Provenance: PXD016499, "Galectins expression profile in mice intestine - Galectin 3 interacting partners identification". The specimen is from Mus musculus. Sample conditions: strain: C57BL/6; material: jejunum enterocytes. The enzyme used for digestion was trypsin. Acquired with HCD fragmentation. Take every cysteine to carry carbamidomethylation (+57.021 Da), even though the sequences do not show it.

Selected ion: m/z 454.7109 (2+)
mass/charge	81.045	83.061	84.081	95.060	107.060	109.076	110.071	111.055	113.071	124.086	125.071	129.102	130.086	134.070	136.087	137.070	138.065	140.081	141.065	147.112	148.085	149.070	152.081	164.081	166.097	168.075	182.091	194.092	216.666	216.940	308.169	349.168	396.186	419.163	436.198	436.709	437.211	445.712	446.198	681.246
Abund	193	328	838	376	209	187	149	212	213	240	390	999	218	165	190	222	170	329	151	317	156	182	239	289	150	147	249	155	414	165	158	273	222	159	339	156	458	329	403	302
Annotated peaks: {"Imm-K-NH3": 84.081, "y1-H2O": 129.102, "y1-NH3": 130.086, "y1": 147.112, "y3": 349.168, "parent-H2O++": 445.712, "parent-NH3++": 446.198, "y6": 681.246}
Potential peptides:
- KVCGDSDK, probability 90%
Molecular formula: C35H61N11O15S; Monoisotopic mass: 907.4069 Da; Precursor error: +0.3 ppm; Intensity explained: 33%; Cleavages seen: 3 of 7; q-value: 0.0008; Source protein: T-complex protein 1 subunit zeta (Cct6a, P80317); Observed mass: 907.407 Da; Residues whose order the peaks leave open: K1-V2, C3-D5, S6-D7